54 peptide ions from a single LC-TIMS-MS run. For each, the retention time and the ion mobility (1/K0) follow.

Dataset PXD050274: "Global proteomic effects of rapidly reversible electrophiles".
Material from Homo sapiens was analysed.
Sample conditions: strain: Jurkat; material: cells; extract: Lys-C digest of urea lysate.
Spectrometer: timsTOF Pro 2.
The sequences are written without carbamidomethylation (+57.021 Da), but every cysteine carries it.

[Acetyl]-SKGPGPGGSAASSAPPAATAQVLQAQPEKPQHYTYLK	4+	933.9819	29.8	1.047
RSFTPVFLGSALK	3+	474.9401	36.1	0.762
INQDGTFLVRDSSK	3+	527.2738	25.3	0.798
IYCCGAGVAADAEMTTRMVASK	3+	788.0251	33.3	1.028
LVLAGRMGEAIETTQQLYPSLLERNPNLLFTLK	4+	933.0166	47.9	1.082
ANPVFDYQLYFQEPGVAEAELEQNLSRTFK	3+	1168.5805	51.9	1.104
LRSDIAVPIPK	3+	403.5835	29.5	0.765
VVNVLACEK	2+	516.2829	25.8	0.814
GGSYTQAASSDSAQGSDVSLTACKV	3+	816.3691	28.4	0.982
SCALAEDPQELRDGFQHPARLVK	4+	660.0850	30.5	0.892
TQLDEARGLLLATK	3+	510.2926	34.0	0.763
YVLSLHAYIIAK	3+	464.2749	36.2	0.812
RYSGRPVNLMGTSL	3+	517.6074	30.7	0.739
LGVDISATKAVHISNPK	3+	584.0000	29.1	0.813
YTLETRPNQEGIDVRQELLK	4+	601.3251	31.4	0.879
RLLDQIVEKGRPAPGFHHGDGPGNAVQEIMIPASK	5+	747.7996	33.2	0.980
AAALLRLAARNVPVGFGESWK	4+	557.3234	38.6	0.818
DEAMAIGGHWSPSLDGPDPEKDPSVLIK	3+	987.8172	37.6	1.066
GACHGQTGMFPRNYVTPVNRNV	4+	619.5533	27.8	0.859
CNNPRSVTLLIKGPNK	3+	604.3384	25.7	0.860
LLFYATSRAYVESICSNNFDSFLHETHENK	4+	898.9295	41.3	0.997
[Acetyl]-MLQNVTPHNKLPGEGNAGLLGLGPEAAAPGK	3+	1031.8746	40.1	1.058
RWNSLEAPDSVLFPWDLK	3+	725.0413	46.0	0.841
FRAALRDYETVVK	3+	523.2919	26.9	0.792
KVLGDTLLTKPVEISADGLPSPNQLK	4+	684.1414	37.8	0.959
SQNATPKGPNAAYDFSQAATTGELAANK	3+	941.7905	31.3	1.002
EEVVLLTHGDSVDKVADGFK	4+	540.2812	33.2	0.824
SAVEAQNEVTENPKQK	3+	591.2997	17.1	0.820
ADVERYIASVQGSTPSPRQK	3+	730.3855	28.4	0.936
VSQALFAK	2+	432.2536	25.0	0.752
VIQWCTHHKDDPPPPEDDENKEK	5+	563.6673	19.1	0.804
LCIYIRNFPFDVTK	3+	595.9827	41.7	0.808
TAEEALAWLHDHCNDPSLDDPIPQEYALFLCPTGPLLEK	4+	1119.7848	49.6	1.038
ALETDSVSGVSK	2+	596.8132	21.5	0.859
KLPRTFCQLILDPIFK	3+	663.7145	42.6	0.842
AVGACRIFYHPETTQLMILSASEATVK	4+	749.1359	39.1	0.973
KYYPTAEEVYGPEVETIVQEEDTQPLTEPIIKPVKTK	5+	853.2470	40.3	1.031
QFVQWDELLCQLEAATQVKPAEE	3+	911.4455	55.6	1.040
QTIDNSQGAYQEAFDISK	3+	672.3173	32.6	0.913
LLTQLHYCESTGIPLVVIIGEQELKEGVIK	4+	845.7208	48.8	1.063
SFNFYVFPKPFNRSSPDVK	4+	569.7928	37.5	0.838
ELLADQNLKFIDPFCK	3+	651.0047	42.7	0.881
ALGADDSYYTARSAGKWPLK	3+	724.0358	29.8	0.938
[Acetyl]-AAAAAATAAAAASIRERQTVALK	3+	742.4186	38.1	0.997
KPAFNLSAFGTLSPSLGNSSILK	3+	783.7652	43.4	0.925
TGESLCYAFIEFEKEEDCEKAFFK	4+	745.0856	44.1	0.914
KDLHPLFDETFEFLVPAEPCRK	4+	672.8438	42.5	0.929
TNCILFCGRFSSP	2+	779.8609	36.7	0.988
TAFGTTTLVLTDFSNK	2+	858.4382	41.3	1.059
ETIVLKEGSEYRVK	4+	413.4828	24.0	0.730
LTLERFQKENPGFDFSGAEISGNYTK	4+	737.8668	35.5	0.992
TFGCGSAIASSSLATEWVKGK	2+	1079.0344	36.2	1.255
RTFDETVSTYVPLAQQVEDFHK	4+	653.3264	38.9	0.886
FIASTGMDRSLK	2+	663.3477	24.9	0.973